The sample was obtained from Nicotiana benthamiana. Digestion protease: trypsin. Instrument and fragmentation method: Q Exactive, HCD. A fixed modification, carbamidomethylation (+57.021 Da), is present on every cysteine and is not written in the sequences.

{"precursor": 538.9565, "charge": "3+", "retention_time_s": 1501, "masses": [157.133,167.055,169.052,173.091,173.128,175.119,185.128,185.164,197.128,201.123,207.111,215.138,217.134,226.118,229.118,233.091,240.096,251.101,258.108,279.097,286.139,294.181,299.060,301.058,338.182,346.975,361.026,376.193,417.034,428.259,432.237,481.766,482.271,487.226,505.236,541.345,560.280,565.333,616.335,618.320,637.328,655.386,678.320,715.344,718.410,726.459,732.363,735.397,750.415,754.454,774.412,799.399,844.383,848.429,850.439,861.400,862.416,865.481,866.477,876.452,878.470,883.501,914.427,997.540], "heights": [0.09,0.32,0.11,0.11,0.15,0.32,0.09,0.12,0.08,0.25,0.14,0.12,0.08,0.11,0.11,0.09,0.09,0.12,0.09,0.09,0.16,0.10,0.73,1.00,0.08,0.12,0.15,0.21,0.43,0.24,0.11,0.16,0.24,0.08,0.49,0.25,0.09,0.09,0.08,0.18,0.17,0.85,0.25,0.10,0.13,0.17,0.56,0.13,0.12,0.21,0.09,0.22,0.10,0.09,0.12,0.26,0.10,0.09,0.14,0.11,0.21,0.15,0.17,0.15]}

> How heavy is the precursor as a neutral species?
From (m/z − 1.00728) × 3 we get 1613.848 Da.

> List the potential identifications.
RLASINVENIESNR, very high

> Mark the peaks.
655.386 = b6, 732.363 = y6, 505.236 = y4, 175.119 = y1, 861.400 = y7, 541.345 = b5, 428.259 = b4, 376.193 = y3, 754.454 = b7, 618.320 = y5, 726.459 = a7, 997.540 = b9, 883.501 = b8, 866.477 = b8-NH3, 844.383 = y7-NH3, 865.481 = b8-H2O, 487.226 = y4-H2O

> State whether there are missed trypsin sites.
1, on the C-terminal side of R1.